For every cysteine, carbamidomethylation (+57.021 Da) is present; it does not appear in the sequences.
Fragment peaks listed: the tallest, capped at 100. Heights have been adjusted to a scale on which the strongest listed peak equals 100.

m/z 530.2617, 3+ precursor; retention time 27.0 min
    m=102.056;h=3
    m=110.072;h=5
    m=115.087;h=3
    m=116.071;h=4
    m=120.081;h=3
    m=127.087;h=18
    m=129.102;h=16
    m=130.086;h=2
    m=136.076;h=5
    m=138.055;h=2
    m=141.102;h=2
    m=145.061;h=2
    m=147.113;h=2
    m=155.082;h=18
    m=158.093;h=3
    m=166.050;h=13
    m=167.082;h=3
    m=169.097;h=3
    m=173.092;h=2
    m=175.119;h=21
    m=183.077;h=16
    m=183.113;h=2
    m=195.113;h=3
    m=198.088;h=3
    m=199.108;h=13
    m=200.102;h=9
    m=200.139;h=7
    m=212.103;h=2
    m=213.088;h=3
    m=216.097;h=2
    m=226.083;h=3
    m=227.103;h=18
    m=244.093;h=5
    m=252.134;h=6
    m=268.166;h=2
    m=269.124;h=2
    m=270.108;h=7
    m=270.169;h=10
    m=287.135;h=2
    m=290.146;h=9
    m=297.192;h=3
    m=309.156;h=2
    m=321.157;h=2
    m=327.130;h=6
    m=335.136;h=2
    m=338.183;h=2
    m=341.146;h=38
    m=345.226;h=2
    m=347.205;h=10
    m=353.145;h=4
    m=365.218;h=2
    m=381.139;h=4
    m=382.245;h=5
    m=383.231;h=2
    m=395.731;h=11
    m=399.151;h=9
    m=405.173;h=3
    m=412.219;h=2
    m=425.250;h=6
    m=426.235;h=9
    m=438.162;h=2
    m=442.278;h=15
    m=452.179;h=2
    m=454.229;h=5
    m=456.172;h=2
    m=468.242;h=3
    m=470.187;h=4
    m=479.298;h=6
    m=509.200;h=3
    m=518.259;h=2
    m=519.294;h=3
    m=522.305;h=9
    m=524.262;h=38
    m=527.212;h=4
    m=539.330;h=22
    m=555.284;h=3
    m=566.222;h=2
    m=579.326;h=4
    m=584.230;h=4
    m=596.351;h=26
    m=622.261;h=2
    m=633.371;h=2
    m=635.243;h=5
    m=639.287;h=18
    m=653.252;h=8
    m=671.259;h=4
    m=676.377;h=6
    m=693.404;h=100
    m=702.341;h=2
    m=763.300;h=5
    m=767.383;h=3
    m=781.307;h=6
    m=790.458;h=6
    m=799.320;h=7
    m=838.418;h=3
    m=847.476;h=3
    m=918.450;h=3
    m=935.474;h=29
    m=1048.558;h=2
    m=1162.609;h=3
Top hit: GPN[+0.9840]GEAGSAGPPGPPGLR, very high
Modifications: deamidation on N3
Elemental formula: C67H105N21O24
Calculated monoisotopic mass: 1587.7641 Da
Precursor mass error: -0.5 ppm
Bond coverage: 15 of 17
Protein's organism: Homo sapiens
Measured neutral mass: 1587.763 Da
Assignments:
* 175.119 = y1
* 345.226 = y3
* 442.278 = y4
* 539.330 = y5
* 270.169 = y5++
* 596.351 = y6
* 693.404 = y7
* 347.205 = y7++
* 790.458 = y8
* 395.731 = y8++
* 847.476 = y9
* 155.082 = b2
* 270.108 = b3
* 327.130 = b4
* 456.172 = b5
* 527.212 = b6
* 584.230 = b7
* 671.259 = b8
* 799.320 = b10
* 158.093 = y1-NH3
* 425.250 = y4-NH3
* 522.305 = y5-NH3
* 579.326 = y6-NH3
* 676.377 = y7-NH3
* 438.162 = b5-H2O
* 509.200 = b6-H2O
* 566.222 = b7-H2O
* 653.252 = b8-H2O
* 781.307 = b10-H2O
* 127.087 = a2
* 524.262 = precursor-H2O+++
* 145.061 = GS internal
* 195.113 = PP internal
* 198.088 = AGS-H2O internal
* 213.088 = PN[+0.9840] internal
* 216.097 = AGS internal
* 252.134 = GPP internal
* 268.166 = PGL internal
* 287.135 = AGSA internal
* 309.156 = GPPG internal
* 365.218 = PPGL internal
* 399.151 = PN[+0.9840]GE internal
* 470.187 = PN[+0.9840]GEA internal
* 519.294 = PGPPGL internal
* 102.056 = Imm-E

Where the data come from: The sample comes from Homo sapiens. Sample details: strain: normal human dermal fibroblasts (primary); material: cell culture supernatant (secreted proteins); treatment: untreated control; method: label-free DDA, Q Exactive. Proteins were subjected to digestion with trypsin. For these spectra the fragmentation method was HCD.